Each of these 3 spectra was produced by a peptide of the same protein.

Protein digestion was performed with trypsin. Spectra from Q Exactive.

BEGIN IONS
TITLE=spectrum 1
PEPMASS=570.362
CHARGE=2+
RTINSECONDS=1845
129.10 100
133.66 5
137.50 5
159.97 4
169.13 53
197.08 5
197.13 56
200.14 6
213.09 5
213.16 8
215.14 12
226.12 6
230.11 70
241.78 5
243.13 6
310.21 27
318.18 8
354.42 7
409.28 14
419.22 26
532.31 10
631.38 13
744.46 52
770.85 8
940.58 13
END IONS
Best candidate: KAPVIVITGNK
Confidence: 0.99
Fragment assignments: 200.14 [b2]; 310.21 [internal PVI]; 318.18 [y3]; 409.28 [internal PVIV]; 419.22 [y4]; 532.31 [y5]; 631.38 [y6]; 744.46 [y7]; 940.58 [y9]

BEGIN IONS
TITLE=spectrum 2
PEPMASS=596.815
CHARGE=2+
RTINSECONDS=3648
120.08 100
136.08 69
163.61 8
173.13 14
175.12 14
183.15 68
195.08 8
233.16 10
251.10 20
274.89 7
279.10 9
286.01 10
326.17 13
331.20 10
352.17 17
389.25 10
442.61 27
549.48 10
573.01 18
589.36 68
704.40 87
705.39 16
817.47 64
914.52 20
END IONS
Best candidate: YDPLDSLTIR
Confidence: 0.99
Fragment assignments: 136.08 [Imm-Y]; 175.12 [y1]; 251.10 [a2]; 279.10 [b2]; 326.17 [internal DPL]; 389.25 [y3]; 589.36 [y5]; 704.40 [y6]; 817.47 [y7]; 914.52 [y8]

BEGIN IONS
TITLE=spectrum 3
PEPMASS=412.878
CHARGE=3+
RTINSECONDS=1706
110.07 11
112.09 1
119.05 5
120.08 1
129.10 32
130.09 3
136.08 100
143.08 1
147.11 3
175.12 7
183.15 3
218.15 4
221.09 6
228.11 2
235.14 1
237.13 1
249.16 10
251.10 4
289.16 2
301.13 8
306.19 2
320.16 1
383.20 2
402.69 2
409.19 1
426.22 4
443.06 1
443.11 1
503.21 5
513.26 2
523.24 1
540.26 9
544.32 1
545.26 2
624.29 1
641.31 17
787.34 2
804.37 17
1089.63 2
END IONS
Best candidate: LYGVYTNHNR
Confidence: 0.99
Fragment assignments: 110.07 [Imm-H]; 112.09 [Imm-R-NH3]; 136.08 [Imm-Y]; 175.12 [y1]; 221.09 [internal YG]; 249.16 [a2]; 289.16 [y2]; 320.16 [internal YGV]; 402.69 [y6^2]; 409.19 [y3-NH3]; 426.22 [y3]; 523.24 [y4-NH3]; 540.26 [y4]; 624.29 [y5-NH3]; 641.31 [y5]; 787.34 [y6-NH3]; 804.37 [y6]

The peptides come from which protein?
TonB-dependent receptor (HMPREF9195_01550, A0AA87NL83, Treponema medium).

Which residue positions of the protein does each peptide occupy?
KAPVIVITGNK (19-29), LYGVYTNHNR (229-238), YDPLDSLTIR (393-402).

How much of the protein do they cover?
The sequence coverage is 31 of 709 residues, equal to 4%.